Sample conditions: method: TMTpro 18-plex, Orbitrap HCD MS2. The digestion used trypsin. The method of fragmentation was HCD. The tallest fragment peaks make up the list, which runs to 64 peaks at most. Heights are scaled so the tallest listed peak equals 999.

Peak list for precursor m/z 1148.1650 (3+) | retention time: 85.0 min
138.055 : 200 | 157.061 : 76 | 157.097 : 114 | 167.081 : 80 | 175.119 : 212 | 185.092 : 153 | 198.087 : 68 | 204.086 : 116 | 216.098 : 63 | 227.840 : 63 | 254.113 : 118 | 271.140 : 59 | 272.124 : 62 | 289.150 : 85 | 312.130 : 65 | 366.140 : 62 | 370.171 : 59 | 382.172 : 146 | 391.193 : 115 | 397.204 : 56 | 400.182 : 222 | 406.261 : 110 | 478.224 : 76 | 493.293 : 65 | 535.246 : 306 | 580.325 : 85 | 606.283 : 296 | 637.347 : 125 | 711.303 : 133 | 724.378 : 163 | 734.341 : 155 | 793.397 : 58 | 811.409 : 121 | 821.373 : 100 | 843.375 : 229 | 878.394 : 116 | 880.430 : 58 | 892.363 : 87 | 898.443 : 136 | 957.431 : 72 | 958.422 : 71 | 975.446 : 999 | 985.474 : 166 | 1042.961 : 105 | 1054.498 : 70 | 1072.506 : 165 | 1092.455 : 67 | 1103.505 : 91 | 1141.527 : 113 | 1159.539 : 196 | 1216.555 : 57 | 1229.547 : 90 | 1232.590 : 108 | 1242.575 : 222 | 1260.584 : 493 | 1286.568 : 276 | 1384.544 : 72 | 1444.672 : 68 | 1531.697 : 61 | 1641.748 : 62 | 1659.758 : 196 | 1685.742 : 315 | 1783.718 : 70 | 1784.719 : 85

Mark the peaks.
175.119 y1, 391.193 y3, 478.224 y4, 535.246 y5, 606.283 y6, 734.341 y7, 821.373 y8, 878.394 y9, 975.446 y10, 1103.505 y11, 1384.544 y14, 1783.718 y18, 892.363 y18^2, 406.261 b1, 493.293 b2, 580.325 b3, 637.347 b4, 724.378 b5, 811.409 b6, 898.443 b7, 985.474 b8, 1072.506 b9, 1159.539 b10, 1260.584 b11, 1444.672 b13, 1531.697 b14, 1659.758 b15, 957.431 y10-H2O, 958.422 y10-NH3, 1229.547 y13-H3PO4, 1286.568 y14-H3PO4, 1685.742 y18-H3PO4, 843.375 y18-H3PO4^2, 1042.961 y22-H3PO4^2, 793.397 b6-H2O, 880.430 b7-H2O, 1054.498 b9-H2O, 1141.527 b10-H2O, 1242.575 b11-H2O, 1641.748 b15-H2O, 1232.590 a11, 157.097 int PS-CO, 167.081 int PS-H2O, 185.092 int PS, 198.087 int SQ-H2O, 216.098 int SQ, 254.113 int PSS-H2O, 272.124 int PSS, 370.171 int QPGS, 400.182 int PSSQ, 1784.719 y18 iso1

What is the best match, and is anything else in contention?
[TMTpro]-TSSGSSSSSSTPSSQPSSQGGS[Phospho]QPGSQAGSSER (0.99)

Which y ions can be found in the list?
y1, y3, y4, y5, y6, y7, y8, y9, y10, y11, y14 and y18.

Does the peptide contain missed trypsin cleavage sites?
No missed sites.